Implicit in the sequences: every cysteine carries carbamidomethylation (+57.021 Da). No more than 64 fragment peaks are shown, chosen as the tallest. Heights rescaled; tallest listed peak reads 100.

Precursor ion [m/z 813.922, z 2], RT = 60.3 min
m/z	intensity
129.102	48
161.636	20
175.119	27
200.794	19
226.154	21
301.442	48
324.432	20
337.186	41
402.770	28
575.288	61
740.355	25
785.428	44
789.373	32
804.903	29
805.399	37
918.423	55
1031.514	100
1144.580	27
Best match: KPEQLLEVDSQANR
Match confidence: 99%
Modifications: none | Calculated mass: 1625.8373 Da | Backbone bonds with an ion: 7 of 13 | Precursor neutral mass: 1625.829 Da | Residues the ladder does not order: K1-P2, E3-Q4, V8-D9, S10-N13
Identified fragments: y1 = 175.119, b2 = 226.154, b3-H2O = 337.186, y5 = 575.288, y7 = 789.373, p-NH3(2+) = 805.399, y8 = 918.423, y9 = 1031.514, y10 = 1144.580

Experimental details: organism=Sus scrofa domesticus. The proteins were cleaved with trypsin. MS instrument: Q Exactive HF | fragmentation: HCD.